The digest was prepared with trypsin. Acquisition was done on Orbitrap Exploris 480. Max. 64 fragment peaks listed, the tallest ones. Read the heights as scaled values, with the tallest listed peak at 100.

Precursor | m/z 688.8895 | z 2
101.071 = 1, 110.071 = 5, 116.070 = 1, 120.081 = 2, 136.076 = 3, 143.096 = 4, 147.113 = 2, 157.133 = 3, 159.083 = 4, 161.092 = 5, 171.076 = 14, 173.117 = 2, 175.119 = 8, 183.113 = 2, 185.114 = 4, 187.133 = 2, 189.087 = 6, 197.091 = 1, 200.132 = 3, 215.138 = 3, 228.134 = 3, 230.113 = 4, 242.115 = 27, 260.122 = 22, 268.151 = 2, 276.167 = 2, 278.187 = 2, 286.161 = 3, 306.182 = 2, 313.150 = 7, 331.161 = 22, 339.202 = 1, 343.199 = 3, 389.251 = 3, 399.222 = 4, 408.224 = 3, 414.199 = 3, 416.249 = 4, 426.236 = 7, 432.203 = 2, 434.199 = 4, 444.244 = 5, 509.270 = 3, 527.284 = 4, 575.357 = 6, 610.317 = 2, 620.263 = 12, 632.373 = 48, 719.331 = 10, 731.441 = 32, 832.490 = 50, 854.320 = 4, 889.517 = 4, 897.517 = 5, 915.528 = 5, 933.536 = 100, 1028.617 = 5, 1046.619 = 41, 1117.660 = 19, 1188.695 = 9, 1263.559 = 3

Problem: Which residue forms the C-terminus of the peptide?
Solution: Arginine (R)

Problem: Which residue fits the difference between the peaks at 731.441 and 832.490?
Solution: The difference is 101.049, which corresponds to threonine (T), residue mass 101.048.

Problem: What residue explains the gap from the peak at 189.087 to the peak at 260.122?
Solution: A gap of 71.035 fits alanine (A), residue mass 71.037.

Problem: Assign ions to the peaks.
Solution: 175.12 (y1 +R); 276.17 (y2 +T); 389.25 (y3 +I); 632.37 (y6 +GSV); 731.44 (y7 +V); 832.49 (y8 +T); 933.54 (y9 +T); 1046.62 (y10 +L); 1117.66 (y11 +A); 1188.70 (y12 +A); 189.09 (b2 +TS); 260.12 (b3 +A); 331.16 (b4 +A); 444.24 (b5 +L); 915.53 (y9-H2O); 1028.62 (y10-H2O); 171.08 (b2-H2O); 242.12 (b3-H2O); 313.15 (b4-H2O); 426.24 (b5-H2O); 527.28 (b6-H2O); 161.09 (a2); 416.25 (a5); 215.14 (LT internal); 230.11 (SAA internal); 343.20 (SAAL internal)

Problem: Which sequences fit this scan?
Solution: TSAALTTVGSVITR
Assignment confidence: firm

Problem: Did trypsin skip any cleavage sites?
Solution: Zero.

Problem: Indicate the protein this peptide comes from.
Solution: Tumor protein D54-like isoform X9 (TPD52L2, A0AAD8CVK9, Acipenser oxyrinchus), residues 140 to 153.

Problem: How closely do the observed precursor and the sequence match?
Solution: Since the calculated m/z is 688.8908, the error works out to -1.9 ppm.